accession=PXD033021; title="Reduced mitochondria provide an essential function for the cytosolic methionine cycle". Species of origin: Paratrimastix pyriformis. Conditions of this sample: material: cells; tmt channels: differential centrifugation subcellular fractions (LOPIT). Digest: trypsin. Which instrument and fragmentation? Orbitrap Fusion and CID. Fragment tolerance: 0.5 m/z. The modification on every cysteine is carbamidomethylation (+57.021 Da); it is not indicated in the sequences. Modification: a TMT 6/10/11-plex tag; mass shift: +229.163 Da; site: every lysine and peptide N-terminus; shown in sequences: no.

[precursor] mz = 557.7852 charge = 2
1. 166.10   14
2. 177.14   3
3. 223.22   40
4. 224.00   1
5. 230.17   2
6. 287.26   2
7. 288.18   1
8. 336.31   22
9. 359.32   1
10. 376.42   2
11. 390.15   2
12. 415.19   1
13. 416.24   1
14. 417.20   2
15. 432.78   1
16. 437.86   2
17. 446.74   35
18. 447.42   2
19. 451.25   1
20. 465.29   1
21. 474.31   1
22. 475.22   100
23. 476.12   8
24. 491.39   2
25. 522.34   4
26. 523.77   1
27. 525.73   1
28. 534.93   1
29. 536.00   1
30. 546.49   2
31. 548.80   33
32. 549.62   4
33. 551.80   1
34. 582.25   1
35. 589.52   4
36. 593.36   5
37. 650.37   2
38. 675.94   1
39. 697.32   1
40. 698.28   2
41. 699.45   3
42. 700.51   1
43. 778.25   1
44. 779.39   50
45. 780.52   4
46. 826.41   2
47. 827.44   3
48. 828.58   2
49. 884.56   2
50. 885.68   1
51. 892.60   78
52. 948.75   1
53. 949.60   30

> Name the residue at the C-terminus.
That is phenylalanine (F).

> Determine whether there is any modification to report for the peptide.
No, nothing to report.

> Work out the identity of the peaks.
166.10 -> y1 +F; 223.22 -> y2 +G; 336.31 -> y3 +I; 779.39 -> b5; 892.60 -> b6 +I; 949.60 -> b7 +G; 447.42 -> y4-H2O; 548.80 -> parent-H2O^2+; 780.52 -> b5 iso1

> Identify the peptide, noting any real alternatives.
{"EYAGEIGF": "confident"}

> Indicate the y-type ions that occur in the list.
y1, y2 and y3.